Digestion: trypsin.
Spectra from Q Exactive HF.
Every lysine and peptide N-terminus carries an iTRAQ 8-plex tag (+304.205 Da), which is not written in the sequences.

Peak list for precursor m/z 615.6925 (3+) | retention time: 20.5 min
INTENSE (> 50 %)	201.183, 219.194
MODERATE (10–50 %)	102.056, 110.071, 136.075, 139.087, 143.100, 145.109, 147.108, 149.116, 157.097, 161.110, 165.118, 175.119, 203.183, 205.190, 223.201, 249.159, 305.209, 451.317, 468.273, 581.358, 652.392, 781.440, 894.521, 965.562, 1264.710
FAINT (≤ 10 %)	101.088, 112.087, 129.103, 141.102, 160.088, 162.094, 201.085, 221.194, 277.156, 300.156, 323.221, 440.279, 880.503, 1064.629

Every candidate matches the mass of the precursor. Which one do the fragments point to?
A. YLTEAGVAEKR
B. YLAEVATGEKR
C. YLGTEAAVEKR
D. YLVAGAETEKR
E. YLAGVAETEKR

(B)
Count of matched b and y ions: 4 for A, 10 for B, 4 for C, 4 for D and 5 for E.

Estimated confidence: 99%
Assignments: 102.056 immonium E | 112.087 immonium R-NH3 | 136.075 immonium Y | 175.119 y1 | 300.156 internal-AEV | 305.209 intact tag | 440.279 a1 | 468.273 b1 | 581.358 b2 | 652.392 b3 | 781.440 b4 | 880.503 b5 | 894.521 y5 | 965.562 y6 | 1064.629 y7 | 1264.710 y9